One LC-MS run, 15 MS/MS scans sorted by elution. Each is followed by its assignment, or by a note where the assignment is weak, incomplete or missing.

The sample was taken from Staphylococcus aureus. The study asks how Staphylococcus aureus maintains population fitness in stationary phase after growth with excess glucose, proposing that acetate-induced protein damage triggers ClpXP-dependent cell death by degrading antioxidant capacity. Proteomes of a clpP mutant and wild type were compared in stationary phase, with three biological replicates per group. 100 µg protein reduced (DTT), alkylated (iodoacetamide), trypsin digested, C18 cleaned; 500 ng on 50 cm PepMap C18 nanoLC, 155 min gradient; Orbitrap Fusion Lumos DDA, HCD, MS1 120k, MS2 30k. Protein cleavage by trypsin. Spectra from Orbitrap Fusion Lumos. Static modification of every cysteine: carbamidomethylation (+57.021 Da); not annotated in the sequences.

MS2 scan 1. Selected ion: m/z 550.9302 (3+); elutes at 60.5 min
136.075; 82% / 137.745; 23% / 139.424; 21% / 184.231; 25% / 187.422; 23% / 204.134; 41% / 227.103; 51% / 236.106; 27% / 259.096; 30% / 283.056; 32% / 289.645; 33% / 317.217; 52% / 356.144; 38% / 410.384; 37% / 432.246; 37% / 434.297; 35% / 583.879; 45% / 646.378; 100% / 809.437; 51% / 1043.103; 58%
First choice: EEVPEEEYTIDIGK 90%
Peaks accounted for: y2 (204.134), y3 (317.217), y4 (432.246), y6 (646.378), y7 (809.437), b2 (259.096), int. PE (227.103), int. PEE (356.144), Y immonium (136.075)

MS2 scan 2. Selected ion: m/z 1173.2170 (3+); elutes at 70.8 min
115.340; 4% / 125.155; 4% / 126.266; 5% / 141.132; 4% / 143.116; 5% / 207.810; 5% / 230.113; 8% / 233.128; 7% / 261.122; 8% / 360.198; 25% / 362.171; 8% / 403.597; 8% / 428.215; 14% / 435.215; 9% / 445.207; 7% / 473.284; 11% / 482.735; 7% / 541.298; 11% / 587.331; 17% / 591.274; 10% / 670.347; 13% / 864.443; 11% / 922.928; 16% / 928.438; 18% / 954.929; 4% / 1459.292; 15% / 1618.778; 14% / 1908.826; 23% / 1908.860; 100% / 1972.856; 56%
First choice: YPTTQIEASGLDVGLPEGQM(ox)GNSEVGHM(ox)NIGAGR 60%
Peaks accounted for: y4 (360.198), y5 (473.284), y6 (587.331), y9 (928.438), y19 (1972.856), b2 (261.122), b3 (362.171), b5 (591.274), y9-CH4SO (864.443), y19-CH4SO (1908.860), b4-H2O (445.207), a2 (233.128), int. PTTQ (428.215), int. PTTQI (541.298)

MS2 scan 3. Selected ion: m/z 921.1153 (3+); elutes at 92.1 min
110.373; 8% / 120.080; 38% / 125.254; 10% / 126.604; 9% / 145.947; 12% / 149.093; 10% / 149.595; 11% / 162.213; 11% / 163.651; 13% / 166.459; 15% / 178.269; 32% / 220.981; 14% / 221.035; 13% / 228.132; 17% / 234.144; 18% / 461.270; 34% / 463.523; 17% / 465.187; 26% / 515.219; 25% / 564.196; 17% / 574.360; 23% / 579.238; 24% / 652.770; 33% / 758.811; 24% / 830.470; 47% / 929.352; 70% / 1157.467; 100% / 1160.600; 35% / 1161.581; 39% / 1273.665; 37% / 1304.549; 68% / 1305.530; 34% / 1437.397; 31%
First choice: M(ox)IDHGMNNVEFIAINTDGQALNLSK 50%; alternatively MIDHGM(ox)NNVEFIAINTDGQALNLSK 40%
The site of the modification is ambiguous.
Peaks accounted for for the first candidate: y2 (234.144), y4 (461.270), y5 (574.360), y8 (830.470), y11 (1160.600), y12 (1273.665), b8 (929.352), b8(2+) (465.187), b10 (1157.467), b10(2+) (579.238), b11 (1304.549), b11(2+) (652.770), int. IN (228.132), F immonium (120.080)

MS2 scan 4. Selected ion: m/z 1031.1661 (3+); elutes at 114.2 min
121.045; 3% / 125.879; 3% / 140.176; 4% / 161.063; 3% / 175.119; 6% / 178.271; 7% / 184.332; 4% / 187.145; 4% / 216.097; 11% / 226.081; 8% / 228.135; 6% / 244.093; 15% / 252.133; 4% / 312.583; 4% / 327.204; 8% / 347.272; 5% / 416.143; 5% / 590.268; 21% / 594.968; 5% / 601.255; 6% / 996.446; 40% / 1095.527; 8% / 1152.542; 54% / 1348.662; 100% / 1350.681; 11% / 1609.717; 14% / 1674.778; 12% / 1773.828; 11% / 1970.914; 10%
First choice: NEGDSIGGVVQVVVENM(ox)PVGVGSYVHYDR 90%
Peaks accounted for: y1 (175.119), y4 (590.268), y8 (996.446), y9 (1095.527), y10 (1152.542), y12 (1348.662), b2 (244.093), b4 (416.143), y15-CH4SO (1674.778), b2-H2O (226.081), a2 (216.097), int. VQ (228.135), int. VVQ (327.204)

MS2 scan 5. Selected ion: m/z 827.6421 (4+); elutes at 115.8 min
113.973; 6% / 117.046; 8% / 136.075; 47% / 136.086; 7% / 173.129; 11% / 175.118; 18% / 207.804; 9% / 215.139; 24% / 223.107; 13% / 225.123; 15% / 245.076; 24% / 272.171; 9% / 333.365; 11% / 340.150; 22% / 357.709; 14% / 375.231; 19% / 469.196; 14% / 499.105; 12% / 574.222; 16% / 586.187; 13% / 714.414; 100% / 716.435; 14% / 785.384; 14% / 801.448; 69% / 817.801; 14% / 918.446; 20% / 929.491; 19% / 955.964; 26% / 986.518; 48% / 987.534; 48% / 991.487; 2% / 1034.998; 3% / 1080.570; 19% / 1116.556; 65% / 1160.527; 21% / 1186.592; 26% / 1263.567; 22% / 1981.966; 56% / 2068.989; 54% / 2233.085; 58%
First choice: ELDEMGADYIAVHTGYDLQAEGQSPLESLR 60%
Peaks accounted for: y1 (175.118), y3 (375.231), y6 (714.414), y6(2+) (357.709), y7 (801.448), y8 (929.491), y9 (986.518), y11 (1186.592), b2-H2O (225.123), b3-H2O (340.150), b4-H2O (469.196), a2 (215.139), int. DE (245.076), Y immonium (136.075)

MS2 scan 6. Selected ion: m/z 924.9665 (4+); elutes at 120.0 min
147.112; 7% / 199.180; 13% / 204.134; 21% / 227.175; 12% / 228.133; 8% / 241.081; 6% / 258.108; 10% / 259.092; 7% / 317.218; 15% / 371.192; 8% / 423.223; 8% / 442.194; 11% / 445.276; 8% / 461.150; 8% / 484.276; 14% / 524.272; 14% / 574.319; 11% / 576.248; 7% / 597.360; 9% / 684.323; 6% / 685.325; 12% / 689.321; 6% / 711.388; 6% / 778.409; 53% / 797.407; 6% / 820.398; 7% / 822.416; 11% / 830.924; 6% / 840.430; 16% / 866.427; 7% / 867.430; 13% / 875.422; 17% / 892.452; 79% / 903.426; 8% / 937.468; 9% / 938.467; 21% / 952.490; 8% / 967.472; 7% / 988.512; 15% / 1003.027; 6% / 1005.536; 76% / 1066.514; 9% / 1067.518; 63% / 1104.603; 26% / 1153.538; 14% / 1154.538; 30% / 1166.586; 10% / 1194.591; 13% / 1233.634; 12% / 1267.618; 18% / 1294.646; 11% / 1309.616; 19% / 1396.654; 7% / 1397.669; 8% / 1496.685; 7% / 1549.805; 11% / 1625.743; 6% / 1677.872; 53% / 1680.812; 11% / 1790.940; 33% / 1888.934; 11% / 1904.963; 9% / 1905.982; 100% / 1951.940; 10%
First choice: LLEQLNQPEAHLYQIDVQSDEEVINGFEQIGK 99%
Peaks accounted for: y1 (147.112), y2 (204.134), y3 (317.218), y4 (445.276), y5 (574.319), y7 (778.409), y8 (892.452), y9 (1005.536), y10 (1104.603), b2 (227.175), b4 (484.276), b5 (597.360), b13 (1549.805), b14 (1677.872), b15 (1790.940), b16 (1905.982), b17(2+) (1003.027), y8-NH3 (875.422), y9-NH3 (988.512), b14-NH3(2+) (830.924), b16-NH3 (1888.934), a2 (199.180), int. LN (228.133), int. EE-H2O (241.081), int. EQ (258.108), int. EE (259.092), int. LEQ (371.192), int. SDEE (461.150)
Probable co-eluting peptide: VAEFEMLPQTDIELSEADQVTFEK [z=3] - y3 (423.223), y4 (524.272), y7 (866.427), y8 (937.468), y10 (1153.538)

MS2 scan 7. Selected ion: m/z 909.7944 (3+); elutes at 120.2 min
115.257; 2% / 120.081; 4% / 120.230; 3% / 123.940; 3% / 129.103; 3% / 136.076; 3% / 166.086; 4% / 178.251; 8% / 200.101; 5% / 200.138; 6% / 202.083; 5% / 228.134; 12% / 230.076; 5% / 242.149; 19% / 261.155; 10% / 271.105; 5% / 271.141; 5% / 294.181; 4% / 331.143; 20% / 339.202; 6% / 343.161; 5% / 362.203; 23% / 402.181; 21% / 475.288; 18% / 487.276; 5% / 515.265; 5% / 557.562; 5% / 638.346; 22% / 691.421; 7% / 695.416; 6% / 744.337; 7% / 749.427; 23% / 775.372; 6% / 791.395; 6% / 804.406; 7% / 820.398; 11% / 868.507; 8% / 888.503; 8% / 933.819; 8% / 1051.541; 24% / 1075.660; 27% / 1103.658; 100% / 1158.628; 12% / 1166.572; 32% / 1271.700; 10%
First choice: MAQAIFTGIINSSNLDANDIYLTNK 90%
Peaks accounted for: y2 (261.155), y3 (362.203), y4 (475.288), y5 (638.346), y9 (1051.541), y10 (1166.572), b3 (331.143), b4 (402.181), b5 (515.265), b8 (820.398), y1-H2O (129.103), y14-H2O(2+) (775.372), int. AQA (271.141), int. NLD (343.161), F immonium (120.081), Y immonium (136.076)

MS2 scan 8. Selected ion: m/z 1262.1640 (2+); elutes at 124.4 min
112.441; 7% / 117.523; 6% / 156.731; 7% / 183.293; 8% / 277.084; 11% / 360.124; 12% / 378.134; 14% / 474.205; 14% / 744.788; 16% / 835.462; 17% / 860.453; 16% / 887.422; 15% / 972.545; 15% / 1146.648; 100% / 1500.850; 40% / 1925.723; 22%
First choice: M(ox)ETLFSGIQPSGIPTIGNYIGALK 60%
Peaks accounted for: y8 (835.462), y11 (1146.648), y15 (1500.850), b2 (277.084), b3 (378.134), b3-H2O (360.124)

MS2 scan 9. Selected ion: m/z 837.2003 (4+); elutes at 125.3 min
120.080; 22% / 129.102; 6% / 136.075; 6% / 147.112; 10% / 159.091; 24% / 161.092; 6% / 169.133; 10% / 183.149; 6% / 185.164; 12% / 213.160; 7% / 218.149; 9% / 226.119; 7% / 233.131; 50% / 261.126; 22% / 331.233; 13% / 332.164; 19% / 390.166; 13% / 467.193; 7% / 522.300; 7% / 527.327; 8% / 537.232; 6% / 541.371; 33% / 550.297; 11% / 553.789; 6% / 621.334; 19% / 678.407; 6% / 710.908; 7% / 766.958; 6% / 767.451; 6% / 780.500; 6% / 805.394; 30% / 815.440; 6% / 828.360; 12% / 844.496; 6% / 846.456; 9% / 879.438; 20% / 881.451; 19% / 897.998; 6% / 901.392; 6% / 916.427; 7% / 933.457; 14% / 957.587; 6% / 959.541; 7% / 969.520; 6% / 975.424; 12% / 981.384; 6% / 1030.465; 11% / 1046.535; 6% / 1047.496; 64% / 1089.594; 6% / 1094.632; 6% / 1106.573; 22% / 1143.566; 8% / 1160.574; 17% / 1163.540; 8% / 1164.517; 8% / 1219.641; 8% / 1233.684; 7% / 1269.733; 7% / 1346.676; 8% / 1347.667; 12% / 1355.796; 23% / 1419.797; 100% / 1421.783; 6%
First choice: M(ox)IALDLHAPQIQGFFDIPIDHLM(ox)GVPILAK 99%
Peaks accounted for: y1 (147.112), y2 (218.149), y3 (331.233), y5 (541.371), y8 (844.496), y9 (957.587), y10 (1094.632), y13 (1419.797), y14(2+) (766.958), y16(2+) (897.998), b2 (261.126), b3 (332.164), b8 (881.451), b10 (1106.573), b10(2+) (553.789), b11 (1219.641), y1-H2O (129.102), y8-CH4SO (780.500), y13-CH4SO (1355.796), y15-H2O(2+) (815.440), a2 (233.131), int. PQ (226.119), int. GFFD (467.193), F immonium (120.080)

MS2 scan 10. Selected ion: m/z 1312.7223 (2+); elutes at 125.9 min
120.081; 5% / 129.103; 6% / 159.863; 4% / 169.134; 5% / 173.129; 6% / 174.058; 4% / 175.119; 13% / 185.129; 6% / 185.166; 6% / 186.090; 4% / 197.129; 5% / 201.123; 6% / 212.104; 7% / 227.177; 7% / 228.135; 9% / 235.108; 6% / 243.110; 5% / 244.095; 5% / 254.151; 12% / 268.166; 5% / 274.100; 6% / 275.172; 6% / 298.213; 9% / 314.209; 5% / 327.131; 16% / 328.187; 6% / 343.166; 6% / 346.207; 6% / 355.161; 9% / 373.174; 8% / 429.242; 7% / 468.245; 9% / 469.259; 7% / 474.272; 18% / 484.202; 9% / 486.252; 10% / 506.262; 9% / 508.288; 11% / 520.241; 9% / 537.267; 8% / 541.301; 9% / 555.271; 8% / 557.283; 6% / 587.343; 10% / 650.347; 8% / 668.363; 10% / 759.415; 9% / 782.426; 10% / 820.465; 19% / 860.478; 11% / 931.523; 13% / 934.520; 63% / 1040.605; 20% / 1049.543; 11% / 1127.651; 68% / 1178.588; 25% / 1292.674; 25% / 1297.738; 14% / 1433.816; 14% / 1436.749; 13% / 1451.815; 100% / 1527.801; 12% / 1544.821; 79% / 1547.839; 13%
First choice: GIDSLLSIVQM(ox)PGGIPVATTAIGAAGAK 65%; alternatively GLDSLLSIVQM(ox)PGGIPVATTAIGAAGAK 25%
Mass alone cannot separate the I and L versions.
Peaks accounted for for the first candidate: y3 (275.172), y4 (346.207), y6 (474.272), y7 (587.343), y10 (860.478), y11 (931.523), y13 (1127.651), y15 (1297.738), y17 (1451.815), b4 (373.174), b5 (486.252), y1-H2O (129.103), y2-NH3 (201.123), y17-H2O (1433.816), b4-H2O (355.161), b5-H2O (468.245), b7-H2O (668.363), int. PGG (212.104), int. GGI (228.135), int. GIP (268.166), int. SLL (314.209)

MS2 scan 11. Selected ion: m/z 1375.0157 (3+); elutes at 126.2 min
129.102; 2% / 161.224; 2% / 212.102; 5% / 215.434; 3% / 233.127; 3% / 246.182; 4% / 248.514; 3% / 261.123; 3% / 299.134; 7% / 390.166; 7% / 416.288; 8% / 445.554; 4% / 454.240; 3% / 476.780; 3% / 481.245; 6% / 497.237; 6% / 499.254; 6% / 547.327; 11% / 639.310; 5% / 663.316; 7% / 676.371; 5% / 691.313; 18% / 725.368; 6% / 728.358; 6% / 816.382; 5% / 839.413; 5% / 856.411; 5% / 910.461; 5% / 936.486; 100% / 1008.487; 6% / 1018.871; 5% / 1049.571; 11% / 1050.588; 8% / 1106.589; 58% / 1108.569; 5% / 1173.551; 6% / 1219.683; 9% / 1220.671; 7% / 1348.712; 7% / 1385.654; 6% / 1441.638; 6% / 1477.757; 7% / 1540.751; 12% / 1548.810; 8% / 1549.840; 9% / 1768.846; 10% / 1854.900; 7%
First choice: LAQESPVNADM(ox)VIGVPNSSLSAASGYAEEIGLPYEMGLVK 90%
Peaks accounted for: y2 (246.182), y4 (416.288), y5 (547.327), y6 (676.371), y8 (936.486), y9 (1049.571), y10 (1106.589), y11 (1219.683), y12 (1348.712), y13 (1477.757), y14 (1548.810), b8 (839.413), b9 (910.461), b15 (1540.751), y1-H2O (129.102), int. PN (212.102), int. PY-CO (233.127), int. PY (261.123), int. PNS (299.134), int. PYE (390.166), int. PVNAD (497.237), int. PNSSL (499.254), int. PYEMGL (691.313)

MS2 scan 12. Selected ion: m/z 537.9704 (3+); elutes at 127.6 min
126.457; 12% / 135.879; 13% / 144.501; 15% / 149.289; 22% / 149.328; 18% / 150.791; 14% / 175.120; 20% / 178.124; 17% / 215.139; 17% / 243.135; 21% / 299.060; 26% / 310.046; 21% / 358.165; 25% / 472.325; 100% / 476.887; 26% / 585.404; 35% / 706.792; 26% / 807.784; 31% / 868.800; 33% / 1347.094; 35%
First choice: IELDEIENAILAIR 90%
Peaks accounted for: y1 (175.120), y4 (472.325), y5 (585.404), b2 (243.135), a2 (215.139)

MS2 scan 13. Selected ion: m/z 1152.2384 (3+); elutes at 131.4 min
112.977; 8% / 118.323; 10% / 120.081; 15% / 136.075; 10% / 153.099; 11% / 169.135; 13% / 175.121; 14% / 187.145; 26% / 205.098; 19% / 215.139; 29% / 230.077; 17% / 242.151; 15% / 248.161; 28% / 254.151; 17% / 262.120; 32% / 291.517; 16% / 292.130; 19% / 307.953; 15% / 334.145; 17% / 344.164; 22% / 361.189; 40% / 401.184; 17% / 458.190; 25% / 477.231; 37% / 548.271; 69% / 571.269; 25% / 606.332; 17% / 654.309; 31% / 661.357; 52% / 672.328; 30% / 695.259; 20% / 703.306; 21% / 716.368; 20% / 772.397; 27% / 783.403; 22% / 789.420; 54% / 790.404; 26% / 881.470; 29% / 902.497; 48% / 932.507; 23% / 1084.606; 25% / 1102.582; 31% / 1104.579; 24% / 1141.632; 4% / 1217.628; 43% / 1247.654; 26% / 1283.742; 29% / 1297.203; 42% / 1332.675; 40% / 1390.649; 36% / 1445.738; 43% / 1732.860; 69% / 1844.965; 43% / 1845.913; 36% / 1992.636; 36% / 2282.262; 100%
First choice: TIAQEEIFGPVM(ox)SVITYNNLDEAIEIANDTK 90%
Peaks accounted for: y2 (248.161), y4 (477.231), y5 (548.271), y6 (661.357), y7 (790.404), y13 (1445.738), b2 (215.139), b6 (672.328), b12 (1332.675), b16 (1732.860), y7-H2O (772.397), b6-H2O (654.309), a2 (187.145), int. GPV (254.151), int. VM(ox)S (334.145), int. PVM(ox) (344.164), int. AQEE (458.190), F immonium (120.081), Y immonium (136.075)

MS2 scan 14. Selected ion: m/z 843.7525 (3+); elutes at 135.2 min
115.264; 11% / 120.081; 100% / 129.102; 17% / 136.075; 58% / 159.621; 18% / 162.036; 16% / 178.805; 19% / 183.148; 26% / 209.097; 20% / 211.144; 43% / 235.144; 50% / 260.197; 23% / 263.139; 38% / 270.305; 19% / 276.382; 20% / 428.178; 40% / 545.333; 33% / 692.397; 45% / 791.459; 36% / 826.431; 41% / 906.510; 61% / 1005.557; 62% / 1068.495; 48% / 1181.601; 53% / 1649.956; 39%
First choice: VYSEPSNEIEQTFVDVFGEVLK 90%
Peaks accounted for: y2 (260.197), y5 (545.333), y6 (692.397), y7 (791.459), y8 (906.510), y9 (1005.557), b2 (263.139), y1-H2O (129.102), a2 (235.144), int. EPSN (428.178), F immonium (120.081), Y immonium (136.075)

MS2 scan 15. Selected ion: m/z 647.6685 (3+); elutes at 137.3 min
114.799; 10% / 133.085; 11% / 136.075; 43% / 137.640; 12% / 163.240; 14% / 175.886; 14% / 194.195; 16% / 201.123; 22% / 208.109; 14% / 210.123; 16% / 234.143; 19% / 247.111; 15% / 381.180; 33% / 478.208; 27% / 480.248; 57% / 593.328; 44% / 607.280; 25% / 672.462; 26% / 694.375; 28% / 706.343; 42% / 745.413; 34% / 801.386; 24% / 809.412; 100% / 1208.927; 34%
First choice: YGAVDTVIEAIDTIVM(ox)SK 90%
Peaks accounted for: y2 (234.143), y3 (381.180), y4 (480.248), y5 (593.328), y6 (694.375), y7 (809.412), b6 (607.280), b7 (706.343), y7-CH4SO (745.413), int. TV (201.123), int. VM(ox) (247.111), Y immonium (136.075)